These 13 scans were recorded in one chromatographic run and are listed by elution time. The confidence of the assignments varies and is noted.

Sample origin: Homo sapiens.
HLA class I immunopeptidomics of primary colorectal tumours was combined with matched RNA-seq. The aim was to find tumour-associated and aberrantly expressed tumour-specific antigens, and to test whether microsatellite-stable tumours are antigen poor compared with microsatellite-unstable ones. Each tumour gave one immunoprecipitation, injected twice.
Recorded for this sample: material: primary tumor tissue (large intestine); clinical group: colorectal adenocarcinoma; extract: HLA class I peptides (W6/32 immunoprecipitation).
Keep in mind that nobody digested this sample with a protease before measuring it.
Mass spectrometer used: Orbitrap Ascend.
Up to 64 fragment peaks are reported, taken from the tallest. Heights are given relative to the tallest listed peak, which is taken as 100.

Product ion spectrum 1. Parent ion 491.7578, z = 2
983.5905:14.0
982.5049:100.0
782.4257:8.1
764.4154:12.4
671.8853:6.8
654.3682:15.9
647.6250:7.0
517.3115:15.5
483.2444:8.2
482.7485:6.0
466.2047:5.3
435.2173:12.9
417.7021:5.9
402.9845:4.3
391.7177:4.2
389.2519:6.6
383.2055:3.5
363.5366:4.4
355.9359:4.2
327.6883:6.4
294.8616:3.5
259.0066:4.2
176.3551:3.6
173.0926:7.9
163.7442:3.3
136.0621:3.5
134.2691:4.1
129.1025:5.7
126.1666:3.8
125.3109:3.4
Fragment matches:
a2: 173.0926
y5(2+): 327.6883
y6-NH3(2+): 383.2055
y3: 389.2519
y6(2+): 391.7177
b7-NH3(2+): 417.7021
b4: 466.2047
prec-H2O(2+): 482.7485
prec-NH3(2+): 483.2444
y4: 517.3115
y5: 654.3682
y6-H2O: 764.4154
y6: 782.4257
prec: 982.5049
Ranked matches:
- AEQHQRTL (prob. 0.95)
PTMs: none | Formula: C40H67N15O14

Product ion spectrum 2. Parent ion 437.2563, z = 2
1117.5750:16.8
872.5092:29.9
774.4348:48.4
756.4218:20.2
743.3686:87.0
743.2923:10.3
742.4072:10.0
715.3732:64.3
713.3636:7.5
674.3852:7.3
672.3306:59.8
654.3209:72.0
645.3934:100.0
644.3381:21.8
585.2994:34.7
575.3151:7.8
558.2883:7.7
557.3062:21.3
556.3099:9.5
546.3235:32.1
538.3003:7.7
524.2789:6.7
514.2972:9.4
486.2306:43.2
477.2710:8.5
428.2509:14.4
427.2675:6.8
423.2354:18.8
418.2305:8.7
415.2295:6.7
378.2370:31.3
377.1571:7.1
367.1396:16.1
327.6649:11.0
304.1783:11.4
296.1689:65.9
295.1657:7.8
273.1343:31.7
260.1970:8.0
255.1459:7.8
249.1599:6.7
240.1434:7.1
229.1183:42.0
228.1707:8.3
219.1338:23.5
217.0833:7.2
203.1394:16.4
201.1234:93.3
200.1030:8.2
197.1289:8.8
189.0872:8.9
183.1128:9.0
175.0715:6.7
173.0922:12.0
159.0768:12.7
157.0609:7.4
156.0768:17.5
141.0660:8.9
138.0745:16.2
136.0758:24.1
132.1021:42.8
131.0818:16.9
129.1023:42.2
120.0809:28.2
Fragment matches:
y1: 132.1021
a2: 201.1234
y2: 219.1338
b2: 229.1183
internal KAQS: 415.2295
y4: 418.2305
internal VKAQ: 427.2675
prec-H2O(2+): 428.2509
y5: 546.3235
y6: 645.3934
b7: 742.4072
y7-H2O: 756.4218
y7: 774.4348
Ranked matches:
- VEVKAQSL (prob. 0.98)
PTMs: none | Formula: C38H68N10O13

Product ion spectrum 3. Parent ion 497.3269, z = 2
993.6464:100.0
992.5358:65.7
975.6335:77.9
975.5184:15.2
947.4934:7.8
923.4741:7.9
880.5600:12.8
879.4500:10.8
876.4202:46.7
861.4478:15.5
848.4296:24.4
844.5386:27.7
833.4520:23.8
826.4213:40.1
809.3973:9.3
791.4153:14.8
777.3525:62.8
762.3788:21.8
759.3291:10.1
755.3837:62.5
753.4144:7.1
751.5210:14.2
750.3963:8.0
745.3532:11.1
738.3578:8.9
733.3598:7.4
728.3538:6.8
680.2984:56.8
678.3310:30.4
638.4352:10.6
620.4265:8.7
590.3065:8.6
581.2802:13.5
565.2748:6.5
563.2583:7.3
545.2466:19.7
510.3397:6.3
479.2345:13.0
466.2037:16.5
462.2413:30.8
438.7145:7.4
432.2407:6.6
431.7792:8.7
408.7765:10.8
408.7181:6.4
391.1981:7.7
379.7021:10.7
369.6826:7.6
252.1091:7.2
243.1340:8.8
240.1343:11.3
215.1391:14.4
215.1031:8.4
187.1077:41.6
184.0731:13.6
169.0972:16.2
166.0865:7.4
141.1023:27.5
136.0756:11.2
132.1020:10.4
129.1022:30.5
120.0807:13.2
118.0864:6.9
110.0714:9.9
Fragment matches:
imm H: 110.0714
y1: 132.1020
a2: 215.1391
b2: 243.1340
b7(2+): 431.7792
y4: 510.3397
y5: 638.4352
y6: 751.5210
b7-H2O: 844.5386
y7: 880.5600
prec: 993.6464
Ranked matches:
- LELKKHLL (prob. 0.40)
- ELIKKHLL (prob. 0.40)
- LELIKKHL (prob. 0.05)
Another sequence also explains some of the peaks.

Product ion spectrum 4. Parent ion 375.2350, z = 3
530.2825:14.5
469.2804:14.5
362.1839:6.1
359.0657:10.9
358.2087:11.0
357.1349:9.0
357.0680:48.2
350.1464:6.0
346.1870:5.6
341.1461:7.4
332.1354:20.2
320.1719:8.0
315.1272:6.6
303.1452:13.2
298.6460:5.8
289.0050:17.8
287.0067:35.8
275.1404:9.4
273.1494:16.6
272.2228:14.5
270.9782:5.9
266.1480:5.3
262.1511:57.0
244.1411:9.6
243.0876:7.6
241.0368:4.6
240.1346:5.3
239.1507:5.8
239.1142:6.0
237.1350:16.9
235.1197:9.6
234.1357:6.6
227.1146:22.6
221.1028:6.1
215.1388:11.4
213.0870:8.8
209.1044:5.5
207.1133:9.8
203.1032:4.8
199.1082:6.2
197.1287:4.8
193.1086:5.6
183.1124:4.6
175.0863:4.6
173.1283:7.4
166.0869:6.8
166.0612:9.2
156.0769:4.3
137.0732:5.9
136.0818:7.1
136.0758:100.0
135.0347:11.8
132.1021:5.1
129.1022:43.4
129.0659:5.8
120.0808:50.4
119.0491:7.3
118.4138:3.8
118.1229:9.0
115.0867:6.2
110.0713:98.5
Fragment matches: none
Ranked matches: not identified

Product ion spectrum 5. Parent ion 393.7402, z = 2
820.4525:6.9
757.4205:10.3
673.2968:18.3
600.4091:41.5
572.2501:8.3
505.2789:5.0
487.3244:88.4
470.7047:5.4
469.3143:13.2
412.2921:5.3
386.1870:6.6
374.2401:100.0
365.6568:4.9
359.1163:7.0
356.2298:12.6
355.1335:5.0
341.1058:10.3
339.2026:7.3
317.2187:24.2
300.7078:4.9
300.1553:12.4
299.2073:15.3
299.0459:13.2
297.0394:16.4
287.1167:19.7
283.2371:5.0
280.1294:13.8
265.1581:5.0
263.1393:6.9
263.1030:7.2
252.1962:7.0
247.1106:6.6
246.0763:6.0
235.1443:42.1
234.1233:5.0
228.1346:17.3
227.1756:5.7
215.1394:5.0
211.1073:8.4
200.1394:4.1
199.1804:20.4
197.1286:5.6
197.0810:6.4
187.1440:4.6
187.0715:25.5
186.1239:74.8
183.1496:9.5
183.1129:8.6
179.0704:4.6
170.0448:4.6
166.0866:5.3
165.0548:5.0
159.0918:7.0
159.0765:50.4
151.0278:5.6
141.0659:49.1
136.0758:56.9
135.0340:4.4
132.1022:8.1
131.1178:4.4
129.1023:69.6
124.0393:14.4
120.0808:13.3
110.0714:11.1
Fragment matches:
y1: 132.1022
a2: 159.0765
b2: 187.0715
y3-H2O: 299.2073
b3: 300.1553
y6(2+): 300.7078
y3: 317.2187
y4-H2O: 356.2298
y4: 374.2401
internal IIGK: 412.2921
y5: 487.3244
y6: 600.4091
Ranked matches:
- GEIIGKGL (prob. 0.90)
PTMs: none | Formula: C35H63N9O11

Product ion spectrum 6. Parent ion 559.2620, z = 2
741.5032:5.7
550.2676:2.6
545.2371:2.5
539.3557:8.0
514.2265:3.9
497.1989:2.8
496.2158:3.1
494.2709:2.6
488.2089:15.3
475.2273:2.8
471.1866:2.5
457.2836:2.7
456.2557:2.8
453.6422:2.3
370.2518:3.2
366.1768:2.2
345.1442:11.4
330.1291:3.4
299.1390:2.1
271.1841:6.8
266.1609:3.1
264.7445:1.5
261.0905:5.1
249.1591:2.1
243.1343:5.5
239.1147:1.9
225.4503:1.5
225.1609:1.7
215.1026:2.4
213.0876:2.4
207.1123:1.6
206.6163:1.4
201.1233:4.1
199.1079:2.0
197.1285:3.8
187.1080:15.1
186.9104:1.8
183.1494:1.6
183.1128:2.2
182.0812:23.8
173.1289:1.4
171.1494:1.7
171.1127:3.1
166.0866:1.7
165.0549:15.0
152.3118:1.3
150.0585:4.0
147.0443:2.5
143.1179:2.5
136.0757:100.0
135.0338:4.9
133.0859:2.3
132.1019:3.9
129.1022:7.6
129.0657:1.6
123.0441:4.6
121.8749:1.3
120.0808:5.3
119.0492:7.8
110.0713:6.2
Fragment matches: none
Ranked matches: no peptide assigned

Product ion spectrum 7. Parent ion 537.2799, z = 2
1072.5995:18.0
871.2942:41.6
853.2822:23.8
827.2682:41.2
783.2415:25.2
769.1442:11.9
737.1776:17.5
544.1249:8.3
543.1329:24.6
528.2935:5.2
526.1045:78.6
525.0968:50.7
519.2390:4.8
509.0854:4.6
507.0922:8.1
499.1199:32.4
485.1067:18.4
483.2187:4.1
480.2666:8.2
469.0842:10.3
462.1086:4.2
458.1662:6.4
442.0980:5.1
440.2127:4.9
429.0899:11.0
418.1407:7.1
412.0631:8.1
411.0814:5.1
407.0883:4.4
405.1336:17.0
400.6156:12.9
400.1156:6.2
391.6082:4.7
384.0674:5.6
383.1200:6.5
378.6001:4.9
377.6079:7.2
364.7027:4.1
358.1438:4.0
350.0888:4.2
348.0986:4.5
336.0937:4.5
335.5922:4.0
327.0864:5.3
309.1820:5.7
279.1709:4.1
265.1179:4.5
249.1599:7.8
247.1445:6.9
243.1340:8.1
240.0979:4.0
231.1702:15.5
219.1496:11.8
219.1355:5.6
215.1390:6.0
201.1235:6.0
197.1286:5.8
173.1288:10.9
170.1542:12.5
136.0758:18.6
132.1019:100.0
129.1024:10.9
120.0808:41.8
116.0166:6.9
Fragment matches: none
Ranked matches: unassigned

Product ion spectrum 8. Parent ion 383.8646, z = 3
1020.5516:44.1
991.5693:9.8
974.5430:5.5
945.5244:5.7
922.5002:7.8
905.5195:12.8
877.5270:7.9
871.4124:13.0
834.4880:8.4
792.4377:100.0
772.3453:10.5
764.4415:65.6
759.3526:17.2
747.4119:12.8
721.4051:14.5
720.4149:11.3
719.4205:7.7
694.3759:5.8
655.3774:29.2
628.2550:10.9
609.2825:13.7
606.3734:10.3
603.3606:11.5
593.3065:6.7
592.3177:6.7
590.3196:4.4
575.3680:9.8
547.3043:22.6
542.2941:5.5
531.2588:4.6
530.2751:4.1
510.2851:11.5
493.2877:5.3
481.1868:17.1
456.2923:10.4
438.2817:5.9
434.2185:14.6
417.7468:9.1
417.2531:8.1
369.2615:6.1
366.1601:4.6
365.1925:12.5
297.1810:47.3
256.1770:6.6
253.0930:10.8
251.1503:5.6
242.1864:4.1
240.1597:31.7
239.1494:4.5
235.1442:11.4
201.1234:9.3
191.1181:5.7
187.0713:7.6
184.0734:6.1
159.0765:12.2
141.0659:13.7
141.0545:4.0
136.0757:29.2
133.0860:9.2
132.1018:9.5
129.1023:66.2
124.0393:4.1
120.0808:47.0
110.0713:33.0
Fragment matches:
imm F: 120.0808
y1: 132.1018
y7(2+): 417.7468
y5: 593.3065
y7: 834.4880
b8: 871.4124
y8: 905.5195
y9: 1020.5516
Ranked matches:
- EDAKLAQDFL (prob. 0.30)
- none of these (prob. 0.70)

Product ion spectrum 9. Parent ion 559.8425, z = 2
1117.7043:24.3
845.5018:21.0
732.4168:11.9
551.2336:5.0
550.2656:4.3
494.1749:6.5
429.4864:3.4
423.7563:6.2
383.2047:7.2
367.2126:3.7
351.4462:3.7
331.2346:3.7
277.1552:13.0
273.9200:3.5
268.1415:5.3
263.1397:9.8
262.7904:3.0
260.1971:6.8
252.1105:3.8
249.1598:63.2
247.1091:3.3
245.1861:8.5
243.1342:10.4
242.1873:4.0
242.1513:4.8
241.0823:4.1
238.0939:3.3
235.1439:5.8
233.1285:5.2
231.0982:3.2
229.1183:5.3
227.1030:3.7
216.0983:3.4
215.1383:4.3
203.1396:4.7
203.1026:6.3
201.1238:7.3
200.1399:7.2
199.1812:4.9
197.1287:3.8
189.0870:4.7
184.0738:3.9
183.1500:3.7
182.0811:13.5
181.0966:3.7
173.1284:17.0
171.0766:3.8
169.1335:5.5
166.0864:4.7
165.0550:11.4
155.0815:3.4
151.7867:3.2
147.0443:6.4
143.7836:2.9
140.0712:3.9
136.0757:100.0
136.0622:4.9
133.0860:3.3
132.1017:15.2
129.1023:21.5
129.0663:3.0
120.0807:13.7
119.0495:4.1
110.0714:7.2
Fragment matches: none
Ranked matches: unassigned

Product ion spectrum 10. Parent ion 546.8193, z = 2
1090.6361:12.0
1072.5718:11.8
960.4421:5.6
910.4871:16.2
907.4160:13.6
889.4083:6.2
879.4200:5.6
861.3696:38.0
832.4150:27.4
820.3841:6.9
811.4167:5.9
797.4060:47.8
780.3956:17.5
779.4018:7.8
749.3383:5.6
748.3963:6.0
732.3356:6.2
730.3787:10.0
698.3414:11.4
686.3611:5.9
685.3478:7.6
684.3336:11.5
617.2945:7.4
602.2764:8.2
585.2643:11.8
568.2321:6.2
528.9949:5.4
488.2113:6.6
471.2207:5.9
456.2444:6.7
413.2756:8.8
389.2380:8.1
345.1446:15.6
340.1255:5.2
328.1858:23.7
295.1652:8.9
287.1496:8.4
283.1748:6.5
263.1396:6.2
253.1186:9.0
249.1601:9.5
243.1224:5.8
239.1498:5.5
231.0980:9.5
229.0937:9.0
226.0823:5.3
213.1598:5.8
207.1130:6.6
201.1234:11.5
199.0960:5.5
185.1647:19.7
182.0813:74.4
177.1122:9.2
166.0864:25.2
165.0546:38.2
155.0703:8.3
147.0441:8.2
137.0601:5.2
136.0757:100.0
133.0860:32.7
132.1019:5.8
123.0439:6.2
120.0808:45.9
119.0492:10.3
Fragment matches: none
Ranked matches: unknown

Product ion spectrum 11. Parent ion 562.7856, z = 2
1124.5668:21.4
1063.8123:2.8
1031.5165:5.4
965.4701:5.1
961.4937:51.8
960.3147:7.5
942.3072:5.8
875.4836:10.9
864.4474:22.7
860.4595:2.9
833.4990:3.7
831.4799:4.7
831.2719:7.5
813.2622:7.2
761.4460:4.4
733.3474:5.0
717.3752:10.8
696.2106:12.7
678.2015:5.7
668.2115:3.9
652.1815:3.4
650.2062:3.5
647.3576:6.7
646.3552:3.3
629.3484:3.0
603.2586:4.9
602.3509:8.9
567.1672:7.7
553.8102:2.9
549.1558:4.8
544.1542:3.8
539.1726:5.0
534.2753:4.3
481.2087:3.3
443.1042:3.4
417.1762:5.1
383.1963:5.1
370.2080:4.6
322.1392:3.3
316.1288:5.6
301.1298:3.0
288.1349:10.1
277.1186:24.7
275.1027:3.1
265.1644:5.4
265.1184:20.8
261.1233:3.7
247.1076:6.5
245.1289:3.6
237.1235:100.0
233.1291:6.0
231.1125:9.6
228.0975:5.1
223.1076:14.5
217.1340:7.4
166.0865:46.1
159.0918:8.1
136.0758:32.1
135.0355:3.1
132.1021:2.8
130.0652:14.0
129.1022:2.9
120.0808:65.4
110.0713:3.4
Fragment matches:
imm F: 120.0808
y1: 132.1021
imm Y: 136.0758
a2: 233.1291
b2: 261.1233
internal PFDG: 417.1762
y6: 602.3509
y7: 717.3752
y8: 864.4474
y9: 961.4937
prec: 1124.5668
Ranked matches:
- YPFDGKDGLL (prob. 0.85)
- none of these (prob. 0.15)
PTMs: none | Formula: C53H77N11O16

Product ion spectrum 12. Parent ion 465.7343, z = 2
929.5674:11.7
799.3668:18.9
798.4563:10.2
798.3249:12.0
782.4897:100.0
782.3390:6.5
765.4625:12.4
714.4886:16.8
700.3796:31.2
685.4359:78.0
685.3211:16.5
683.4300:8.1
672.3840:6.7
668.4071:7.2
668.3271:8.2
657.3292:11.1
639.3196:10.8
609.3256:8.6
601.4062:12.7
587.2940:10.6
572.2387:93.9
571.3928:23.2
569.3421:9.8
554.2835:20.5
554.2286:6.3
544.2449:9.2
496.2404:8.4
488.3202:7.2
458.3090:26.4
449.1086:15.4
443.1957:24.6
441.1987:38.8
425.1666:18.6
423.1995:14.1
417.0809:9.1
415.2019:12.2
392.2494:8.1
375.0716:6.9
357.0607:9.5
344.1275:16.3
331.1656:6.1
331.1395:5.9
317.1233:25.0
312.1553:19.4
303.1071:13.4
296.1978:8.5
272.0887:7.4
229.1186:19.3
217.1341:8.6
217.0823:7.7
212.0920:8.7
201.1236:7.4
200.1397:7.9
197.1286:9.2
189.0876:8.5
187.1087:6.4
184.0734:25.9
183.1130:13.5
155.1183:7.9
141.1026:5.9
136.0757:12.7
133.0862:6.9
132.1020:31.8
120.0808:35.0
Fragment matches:
y1: 132.1020
y2-NH3: 229.1186
internal PDV: 312.1553
b3: 344.1275
a4: 415.2019
internal PDVE: 441.1987
b4: 443.1957
a5: 544.2449
b5-H2O: 554.2286
internal PDVEL: 554.2835
b5: 572.2387
a6: 657.3292
internal PDVELN: 668.3271
b6: 685.3211
b7-NH3: 782.3390
b7: 799.3668
Ranked matches:
- MPDVELNL (prob. 0.75)
- MPDIDLNL (prob. 0.10)
- none of these (prob. 0.15)
Another sequence also explains some of the peaks.

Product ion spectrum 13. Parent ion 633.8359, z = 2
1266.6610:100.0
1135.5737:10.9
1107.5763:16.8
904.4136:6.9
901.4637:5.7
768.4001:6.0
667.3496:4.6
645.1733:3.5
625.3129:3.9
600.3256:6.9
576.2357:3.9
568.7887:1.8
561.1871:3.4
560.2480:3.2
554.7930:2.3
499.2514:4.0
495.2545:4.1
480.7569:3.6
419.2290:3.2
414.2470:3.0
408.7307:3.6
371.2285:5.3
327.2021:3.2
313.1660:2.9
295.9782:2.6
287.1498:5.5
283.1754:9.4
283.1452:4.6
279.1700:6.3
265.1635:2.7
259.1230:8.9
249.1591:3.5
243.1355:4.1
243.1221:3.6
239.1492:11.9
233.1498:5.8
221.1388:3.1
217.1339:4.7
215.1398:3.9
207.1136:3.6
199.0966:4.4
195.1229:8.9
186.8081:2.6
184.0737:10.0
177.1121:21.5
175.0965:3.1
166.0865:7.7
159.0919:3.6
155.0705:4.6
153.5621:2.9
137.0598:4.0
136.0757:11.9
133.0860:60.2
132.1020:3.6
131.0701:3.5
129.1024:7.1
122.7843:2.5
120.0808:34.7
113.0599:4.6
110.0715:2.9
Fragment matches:
imm F: 120.0808
y1: 132.1020
imm W: 159.0919
y2: 279.1700
b3: 414.2470
b4: 600.3256
prec-NH3(2+): 625.3129
y6: 667.3496
b7: 901.4637
a9: 1107.5763
b9: 1135.5737
prec: 1266.6610
Ranked matches:
- REKWPFGSFL (prob. 0.75)
- none of these (prob. 0.25)